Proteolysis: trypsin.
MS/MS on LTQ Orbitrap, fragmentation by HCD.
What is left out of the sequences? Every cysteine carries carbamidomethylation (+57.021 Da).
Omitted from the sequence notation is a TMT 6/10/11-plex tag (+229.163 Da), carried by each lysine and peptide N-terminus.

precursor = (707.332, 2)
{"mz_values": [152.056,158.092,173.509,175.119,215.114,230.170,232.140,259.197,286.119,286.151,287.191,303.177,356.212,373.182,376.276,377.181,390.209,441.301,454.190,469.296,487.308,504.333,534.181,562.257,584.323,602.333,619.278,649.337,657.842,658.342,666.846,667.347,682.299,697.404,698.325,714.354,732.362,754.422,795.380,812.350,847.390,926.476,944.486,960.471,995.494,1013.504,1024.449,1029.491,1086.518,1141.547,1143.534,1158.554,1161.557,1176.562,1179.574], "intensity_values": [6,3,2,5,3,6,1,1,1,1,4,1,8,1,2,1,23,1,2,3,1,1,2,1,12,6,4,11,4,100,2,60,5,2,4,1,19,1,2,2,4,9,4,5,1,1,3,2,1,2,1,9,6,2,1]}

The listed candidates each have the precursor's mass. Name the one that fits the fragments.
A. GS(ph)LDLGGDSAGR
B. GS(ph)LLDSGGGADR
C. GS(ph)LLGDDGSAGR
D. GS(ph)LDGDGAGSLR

Select A (GS(ph)LDLGGDSAGR). The b and y ion matches total 14 for A, 7 for B, 10 for C and 7 for D.

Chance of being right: 99%
Ion assignments: {"158.092": "y1-NH3", "175.119": "y1", "215.114": "y2-NH3", "230.170": "cleaved tag", "232.140": "y2", "259.197": "a1", "286.151": "y3-NH3", "287.191": "b1", "303.177": "y3", "356.212": "b2-H3PO4", "373.182": "y4-NH3", "390.209": "y4", "454.190": "b2", "469.296": "b3-H3PO4", "562.257": "y6", "584.323": "b4-H3PO4", "619.278": "y7", "658.342": "precursor-H3PO4++", "682.299": "b4", "697.404": "b5-H3PO4", "698.325": "precursor-H2O++", "714.354": "y8-H2O", "732.362": "y8", "754.422": "b6-H3PO4", "795.380": "b5", "847.390": "y9", "926.476": "b8-H3PO4", "960.471": "y10", "1013.504": "b9-H3PO4", "1024.449": "b8", "1029.491": "y11-H3PO4"}